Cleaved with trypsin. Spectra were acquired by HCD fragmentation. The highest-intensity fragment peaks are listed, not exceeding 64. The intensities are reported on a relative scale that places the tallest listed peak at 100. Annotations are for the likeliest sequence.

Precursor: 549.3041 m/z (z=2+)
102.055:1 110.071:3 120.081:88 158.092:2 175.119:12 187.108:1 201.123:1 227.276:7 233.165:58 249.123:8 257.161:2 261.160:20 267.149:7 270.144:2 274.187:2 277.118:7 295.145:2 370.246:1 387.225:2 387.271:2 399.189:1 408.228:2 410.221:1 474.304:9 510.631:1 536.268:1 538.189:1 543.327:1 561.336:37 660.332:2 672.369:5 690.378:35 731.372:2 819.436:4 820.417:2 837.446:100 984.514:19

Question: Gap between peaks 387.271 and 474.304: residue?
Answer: The two peaks differ by 87.033; this matches serine (S), residue mass 87.032.

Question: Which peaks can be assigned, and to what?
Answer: 102.055 Imm-E | 120.081 Imm-F | 158.092 y1-NH3+ | 175.119 y1+ | 201.123 internal-SL | 233.165 a2+ | 249.123 internal-FE-CO | 257.161 y2-NH3+ | 261.160 b2+ | 267.149 internal-FF-CO | 274.187 y2+ | 277.118 internal-FE | 295.145 internal-FF | 370.246 y3-NH3+ | 387.225 internal-SSLV | 387.271 y3+ | 408.228 b3+ | 410.221 y7-H2O++ | 474.304 y4+ | 543.327 y5-H2O+ | 561.336 y5+ | 672.369 y6-H2O+ | 690.378 y6+ | 819.436 y7-H2O+ | 820.417 y7-NH3+ | 837.446 y7+ | 984.514 y8+

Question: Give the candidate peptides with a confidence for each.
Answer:
* LFFESSLVR | 0.99